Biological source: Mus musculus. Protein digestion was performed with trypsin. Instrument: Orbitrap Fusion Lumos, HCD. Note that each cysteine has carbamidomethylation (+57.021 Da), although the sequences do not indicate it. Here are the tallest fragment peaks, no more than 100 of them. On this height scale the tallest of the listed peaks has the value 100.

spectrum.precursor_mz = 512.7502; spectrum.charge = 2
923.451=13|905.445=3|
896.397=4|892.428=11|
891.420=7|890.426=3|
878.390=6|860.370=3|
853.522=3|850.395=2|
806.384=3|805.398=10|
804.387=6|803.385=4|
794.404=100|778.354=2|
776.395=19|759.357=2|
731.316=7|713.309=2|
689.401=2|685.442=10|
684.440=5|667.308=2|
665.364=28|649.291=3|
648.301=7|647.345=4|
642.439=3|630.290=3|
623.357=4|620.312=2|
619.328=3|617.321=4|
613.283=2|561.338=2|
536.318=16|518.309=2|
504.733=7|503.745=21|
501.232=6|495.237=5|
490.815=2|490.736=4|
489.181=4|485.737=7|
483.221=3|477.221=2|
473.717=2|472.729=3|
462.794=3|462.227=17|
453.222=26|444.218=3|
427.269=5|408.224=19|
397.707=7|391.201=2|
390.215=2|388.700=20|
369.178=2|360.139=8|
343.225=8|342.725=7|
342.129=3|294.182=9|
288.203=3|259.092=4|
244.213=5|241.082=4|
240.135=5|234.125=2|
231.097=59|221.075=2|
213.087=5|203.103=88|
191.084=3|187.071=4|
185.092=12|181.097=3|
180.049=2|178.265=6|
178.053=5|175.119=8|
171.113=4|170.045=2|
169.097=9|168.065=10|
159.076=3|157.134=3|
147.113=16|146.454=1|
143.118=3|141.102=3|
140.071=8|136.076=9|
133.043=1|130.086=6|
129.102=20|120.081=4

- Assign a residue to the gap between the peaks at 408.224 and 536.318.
  The spacing of 128.094 matches lysine (K), whose residue mass is 128.095.

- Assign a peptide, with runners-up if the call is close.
  TEEEKNFK
Estimated confidence: 99%

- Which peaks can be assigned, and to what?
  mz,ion
120.08,immonium F
129.10,y1-H2O
130.09,y1-NH3
147.11,y1
203.10,a2
213.09,b2-H2O
231.10,b2
241.08,int. EE-H2O
259.09,int. EE
294.18,y2
342.13,b3-H2O
360.14,b3
388.70,y6-H2O++
390.22,y3-H2O
391.20,y3-NH3
397.71,y6++
408.22,y3
453.22,y7-H2O++
462.23,y7++
489.18,b4
501.23,int. EEKN
503.75,parent-H2O++
518.31,y4-H2O
536.32,y4
647.35,y5-H2O
665.36,y5
713.31,b6-H2O
731.32,b6
776.40,y6-H2O
794.40,y6
850.40,a7
860.37,b7-H2O
878.39,b7
905.45,y7-H2O
923.45,y7